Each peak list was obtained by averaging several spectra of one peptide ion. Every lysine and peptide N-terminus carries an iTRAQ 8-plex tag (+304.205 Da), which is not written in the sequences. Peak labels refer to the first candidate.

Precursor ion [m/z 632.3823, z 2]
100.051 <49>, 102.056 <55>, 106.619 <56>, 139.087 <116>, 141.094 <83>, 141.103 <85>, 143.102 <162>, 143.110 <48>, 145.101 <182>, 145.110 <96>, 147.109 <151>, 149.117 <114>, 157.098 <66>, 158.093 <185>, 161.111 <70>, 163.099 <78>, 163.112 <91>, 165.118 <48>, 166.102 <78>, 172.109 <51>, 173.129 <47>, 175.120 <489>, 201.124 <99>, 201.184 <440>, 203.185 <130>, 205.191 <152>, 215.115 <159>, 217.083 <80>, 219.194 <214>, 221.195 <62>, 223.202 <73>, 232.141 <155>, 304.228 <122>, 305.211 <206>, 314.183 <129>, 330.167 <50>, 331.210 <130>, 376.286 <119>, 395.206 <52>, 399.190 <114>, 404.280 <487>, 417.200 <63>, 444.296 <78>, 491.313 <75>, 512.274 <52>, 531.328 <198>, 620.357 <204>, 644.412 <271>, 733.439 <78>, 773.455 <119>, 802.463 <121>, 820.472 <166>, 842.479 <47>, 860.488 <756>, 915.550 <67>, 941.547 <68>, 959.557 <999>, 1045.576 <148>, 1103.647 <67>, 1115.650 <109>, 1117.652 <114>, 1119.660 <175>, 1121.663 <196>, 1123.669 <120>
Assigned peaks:
y1 +R	175.120
y2 +G	232.141
y3 +V	331.210
y4 +I	444.296
y5 +S	531.328
y6 +I	644.412
y7 +E	773.455
y8 +S	860.488
b1 +V	404.280
b2 +S	491.313
b3 +E	620.357
b4 +I	733.439
b5 +S	820.472
y1-NH3	158.093
y2-NH3	215.115
y3-NH3	314.183
y8-H2O	842.479
b5-H2O	802.463
b6-H2O	915.550
a1	376.286
int. VG	157.098
int. IS-CO	173.129
int. IS	201.124
int. SE	217.083
int. SEI	330.167
int. SEIS	417.200
immonium E	102.056
tag ion	305.211
Call: VSEISIVGR
Est. probability: 99%
Could also be: -
Modifications: only the fixed ones; Calculated monoisotopic mass: 1262.7501 Da; Matched intensity: 49%; Bond coverage: 8 of 8; Protein match: DNA gyrase subunit A (gyrA, P0AES4); Species: Escherichia coli

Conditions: The sample material stems from Escherichia coli. Precursor fragmentation: HCD.